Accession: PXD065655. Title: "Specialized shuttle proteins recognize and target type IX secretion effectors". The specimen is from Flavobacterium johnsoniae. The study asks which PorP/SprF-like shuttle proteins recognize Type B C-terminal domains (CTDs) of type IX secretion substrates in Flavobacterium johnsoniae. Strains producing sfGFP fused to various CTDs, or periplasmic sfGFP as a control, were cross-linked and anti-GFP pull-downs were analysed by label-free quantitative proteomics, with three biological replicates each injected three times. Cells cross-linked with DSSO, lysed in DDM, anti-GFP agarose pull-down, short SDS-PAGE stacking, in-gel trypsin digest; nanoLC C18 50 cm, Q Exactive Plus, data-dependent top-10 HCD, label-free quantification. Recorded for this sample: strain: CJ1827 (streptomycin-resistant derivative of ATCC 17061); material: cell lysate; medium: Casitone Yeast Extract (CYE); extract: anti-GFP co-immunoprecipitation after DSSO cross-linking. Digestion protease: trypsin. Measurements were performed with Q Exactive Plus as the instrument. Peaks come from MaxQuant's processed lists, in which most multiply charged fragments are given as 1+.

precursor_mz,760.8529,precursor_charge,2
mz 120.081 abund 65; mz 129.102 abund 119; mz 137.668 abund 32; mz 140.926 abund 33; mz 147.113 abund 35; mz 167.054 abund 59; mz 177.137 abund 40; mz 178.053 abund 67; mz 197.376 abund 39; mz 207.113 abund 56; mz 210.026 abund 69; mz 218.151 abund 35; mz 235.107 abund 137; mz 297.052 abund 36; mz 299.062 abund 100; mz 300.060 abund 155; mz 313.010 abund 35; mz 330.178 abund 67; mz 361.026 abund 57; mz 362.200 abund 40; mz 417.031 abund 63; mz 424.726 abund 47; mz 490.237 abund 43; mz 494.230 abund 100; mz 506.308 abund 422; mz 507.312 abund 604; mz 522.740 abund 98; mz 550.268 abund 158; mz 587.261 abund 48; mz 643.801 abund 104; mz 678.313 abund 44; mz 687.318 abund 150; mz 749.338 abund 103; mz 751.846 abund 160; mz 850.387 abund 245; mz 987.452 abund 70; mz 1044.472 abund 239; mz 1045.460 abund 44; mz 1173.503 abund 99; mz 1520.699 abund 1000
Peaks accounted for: 147.113 y1, 218.151 y2, 362.200 y4, 749.338 y7, 850.387 y8, 987.452 y9, 494.230 y9(2+), 1044.472 y10, 522.740 y10(2+), 1173.503 y11, 587.261 y11(2+), 643.801 y12(2+), 687.318 y13(2+), 235.107 b2, 129.102 y1-18, 678.313 y13-18(2+), 330.178 b3-18, 207.113 a2, 751.846 precursor-18(2+), 1520.699 precursor, 120.081 immonium F
Peptide call: FSIEGHTD[Carbamidomethyl]NTGSAK (0.70); else something unlisted (0.30)
Neutral mass: 1519.691 Da